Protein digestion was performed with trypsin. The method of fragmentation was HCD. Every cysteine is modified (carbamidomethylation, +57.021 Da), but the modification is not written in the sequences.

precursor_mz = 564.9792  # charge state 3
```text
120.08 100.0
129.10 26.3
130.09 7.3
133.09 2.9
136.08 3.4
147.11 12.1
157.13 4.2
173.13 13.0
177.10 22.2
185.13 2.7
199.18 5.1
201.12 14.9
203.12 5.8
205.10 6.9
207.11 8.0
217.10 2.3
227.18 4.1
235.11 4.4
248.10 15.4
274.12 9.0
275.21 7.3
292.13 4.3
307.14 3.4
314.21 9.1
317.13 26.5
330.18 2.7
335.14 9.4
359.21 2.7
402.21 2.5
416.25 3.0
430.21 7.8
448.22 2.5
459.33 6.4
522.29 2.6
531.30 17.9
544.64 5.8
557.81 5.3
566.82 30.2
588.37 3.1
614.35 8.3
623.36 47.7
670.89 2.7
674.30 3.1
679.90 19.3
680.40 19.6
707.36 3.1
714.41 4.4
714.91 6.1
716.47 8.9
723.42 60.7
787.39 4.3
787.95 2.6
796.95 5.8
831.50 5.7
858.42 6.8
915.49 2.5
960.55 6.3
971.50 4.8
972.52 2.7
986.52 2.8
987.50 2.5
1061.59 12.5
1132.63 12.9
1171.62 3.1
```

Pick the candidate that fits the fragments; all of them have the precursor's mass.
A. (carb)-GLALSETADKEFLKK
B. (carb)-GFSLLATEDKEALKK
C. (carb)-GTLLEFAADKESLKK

(carb)-GFSLLATEDKEALKK, labeled B. Matched b and y ions stand at 3 for A, 19 for B and 3 for C.

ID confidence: 99%
Annotation: {"120.08": "imm F", "129.10": "y1-H2O", "130.09": "y1-NH3", "147.11": "y1", "157.13": "LA-CO internal", "173.13": "SL-CO internal", "185.13": "LA internal", "199.18": "LL-CO internal", "201.12": "SL internal", "207.11": "FS-CO internal", "217.10": "FS-H2O internal", "227.18": "LL internal", "235.11": "FS internal", "248.10": "b2", "275.21": "y2", "307.14": "a3", "314.21": "SLL internal", "317.13": "b3-H2O", "335.14": "b3", "416.25": "y7²⁺", "430.21": "b4-H2O", "448.22": "b4", "459.33": "y4", "522.29": "y9-H2O²⁺", "531.30": "y9²⁺", "557.81": "y10-H2O²⁺", "566.82": "y10²⁺", "588.37": "y5", "614.35": "y11-H2O²⁺", "623.36": "y11²⁺", "670.89": "y12-H2O²⁺", "679.90": "y12²⁺", "680.40": "y12²⁺+i", "714.41": "y13-H2O²⁺", "714.91": "y13-NH3²⁺", "716.47": "y6", "723.42": "y13²⁺", "787.95": "y14-H2O²⁺", "796.95": "y14²⁺", "831.50": "y7", "960.55": "y8", "1061.59": "y9", "1132.63": "y10"}